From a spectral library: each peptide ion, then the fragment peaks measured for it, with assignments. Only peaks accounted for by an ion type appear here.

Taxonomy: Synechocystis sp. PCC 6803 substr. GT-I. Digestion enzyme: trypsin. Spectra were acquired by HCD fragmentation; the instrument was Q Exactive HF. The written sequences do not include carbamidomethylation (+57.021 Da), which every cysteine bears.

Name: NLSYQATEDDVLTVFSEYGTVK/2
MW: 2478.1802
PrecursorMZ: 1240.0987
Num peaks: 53
200.10 5 internal QA
200.14 40 a2
211.11 8 b2-NH3
223.11 11 internal SY-CO
228.13 77 b2
246.18 6 y2
251.10 11 internal SY
292.13 17 internal YQ
297.16 65 b3-H2O
315.17 26 b3
347.23 6 y3
363.17 5 internal YQA
379.16 20 internal SYQ
404.25 24 y4
450.20 8 internal SYQA
460.22 27 b4-H2O
478.23 7 b4
567.31 38 y5
588.28 6 b5-H2O
589.26 7 b5-NH3
606.29 15 b5
659.32 7 b6-H2O
660.30 10 b6-NH3
677.33 20 b6
696.36 18 y6
760.37 6 b7-H2O
778.37 8 b7
783.39 47 y7
889.40 6 b8-H2O
912.44 6 y8-H2O
930.46 100 y8
992.49 6 y18-H2O++
1029.53 38 y9
1130.57 74 y10
1137.47 8 b10
1218.52 7 b11-H2O
1236.54 8 b11
1243.66 71 y11
1342.73 25 y12
1349.63 5 b12
1457.76 29 y13
1572.78 48 y14
1683.81 6 y15-H2O
1701.82 38 y15
1784.86 9 y16-H2O
1802.87 75 y16
1855.89 12 y17-H2O
1873.91 66 y17
1983.96 6 y18-H2O
1984.95 21 y18-NH3
2001.97 19 y18
2165.04 7 y19
2252.06 7 y20
Confidence: confident, 99%

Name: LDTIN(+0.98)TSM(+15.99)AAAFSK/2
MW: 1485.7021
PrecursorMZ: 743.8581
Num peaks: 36
104.05 2 immonium M
120.08 7 immonium F
129.10 7 y1-H2O
147.11 11 y1
187.14 42 internal TI-CO
189.09 2 internal TS
197.13 4 internal TI-H2O
201.12 12 a2
215.14 13 internal TI
217.08 8 internal DT
229.12 46 b2
234.14 18 y2
302.17 4 a3
312.16 55 b3-H2O
330.17 75 b3
381.21 19 y3
425.24 9 b4-H2O
452.25 18 y4
513.73 2 y10-H2O++
522.74 7 y10++
523.29 11 y5
570.27 5 y11-H2O++
579.28 10 y11++
594.32 10 y6
741.36 4 y7
764.39 13 y8-CH4SO
828.39 28 y8
865.44 8 y9-CH4SO
929.44 19 y9
980.47 42 y10-CH4SO
1026.46 8 y10-H2O
1044.47 100 y10
1093.55 5 y11-CH4SO
1157.55 10 y11
1194.60 2 y12-CH4SO
1258.60 4 y12
Confidence: confident, 99%

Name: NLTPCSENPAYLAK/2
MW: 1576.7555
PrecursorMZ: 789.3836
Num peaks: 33
129.10 7 y1-H2O
136.08 6 immonium Y
147.11 10 y1
171.11 6 internal TP-CO
199.11 5 internal TP
200.14 38 a2
211.11 14 b2-NH3
215.14 5 internal LT
218.15 11 y2
228.13 68 b2
230.10 6 internal PC-CO
258.09 13 internal PC
277.16 4 internal YL
294.18 4 internal LTP-H2O
311.17 5 b3-H2O
312.16 10 b3-NH3
312.19 5 internal LTP
329.18 32 b3
331.23 9 y3
474.17 4 internal PCSE
494.30 6 y4
576.77 4 y10++
588.21 8 internal PCSEN
625.30 61 y11++
662.39 24 y6
666.82 5 y12-H2O++
675.82 15 y12++
776.43 10 y7
905.48 5 y8
992.50 25 y9
1152.54 14 y10
1249.59 100 y11
1350.64 11 y12
Confidence: confident, 99%

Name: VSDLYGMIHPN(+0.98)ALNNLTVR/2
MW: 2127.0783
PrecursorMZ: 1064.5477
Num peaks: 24
175.12 12 y1
302.13 11 b3
311.17 6 internal NLT-H2O
329.18 7 internal NLT
387.22 5 a4
415.22 6 b4
602.36 11 y5
616.33 5 y11-H2O++
625.34 10 y11++
635.30 6 b6
766.34 15 b7
775.91 9 y14++
857.44 9 y15++
879.43 8 b8
900.53 14 y8
913.98 9 y16++
988.49 9 a9
1015.55 7 y9
1016.48 28 b9
1112.61 100 y10
1249.67 53 y11
1362.75 16 y12
1550.81 15 y14
1713.88 5 y15
Confidence: fairly confident, 95%